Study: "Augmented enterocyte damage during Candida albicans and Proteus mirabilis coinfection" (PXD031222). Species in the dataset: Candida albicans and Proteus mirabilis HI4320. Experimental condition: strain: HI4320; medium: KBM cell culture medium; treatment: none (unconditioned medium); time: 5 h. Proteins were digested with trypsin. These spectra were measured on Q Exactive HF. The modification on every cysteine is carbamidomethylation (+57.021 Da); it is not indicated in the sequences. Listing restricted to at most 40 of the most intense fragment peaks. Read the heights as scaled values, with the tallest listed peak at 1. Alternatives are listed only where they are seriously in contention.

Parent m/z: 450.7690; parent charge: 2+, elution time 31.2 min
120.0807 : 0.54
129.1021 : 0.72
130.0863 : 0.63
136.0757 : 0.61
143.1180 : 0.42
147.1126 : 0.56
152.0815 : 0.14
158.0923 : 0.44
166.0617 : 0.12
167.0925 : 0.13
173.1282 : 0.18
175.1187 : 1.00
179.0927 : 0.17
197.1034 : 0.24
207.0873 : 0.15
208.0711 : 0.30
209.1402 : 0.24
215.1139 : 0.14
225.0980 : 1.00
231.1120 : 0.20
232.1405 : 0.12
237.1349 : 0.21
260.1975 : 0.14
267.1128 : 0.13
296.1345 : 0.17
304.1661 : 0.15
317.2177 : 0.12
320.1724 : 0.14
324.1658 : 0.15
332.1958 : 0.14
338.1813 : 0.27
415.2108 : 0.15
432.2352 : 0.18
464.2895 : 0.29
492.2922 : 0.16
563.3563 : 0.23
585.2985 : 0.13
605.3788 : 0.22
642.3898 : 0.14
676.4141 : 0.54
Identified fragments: y1 = 147.1126; y2 = 260.1975; y3 = 317.2177; y4 = 464.2895; y5 = 563.3563; b3 = 338.1813; y1-H2O = 129.1021; y1-NH3 = 130.0863; b3-H2O = 320.1724; a2 = 173.1282; int. VFG = 304.1661; int. SHV = 324.1658; imm(F) = 120.0807
ID: LSHVFGIK (prob. 0.99)
Molecular formula: C43H69N11O10; Mass error: +0.6 ppm; Matched intensity: 35%; Bonds covered: 5 of 7; Order not fixed by the main ion series: L1-H3
Another precursor seems to contribute: SHALFLGR, 2+, precursor 450.76. Ions: y1 = 175.1187; b2 = 225.0980; y2 = 232.1405; b3 = 296.1345; y4 = 492.2922; y5 = 605.3788; y6 = 676.4141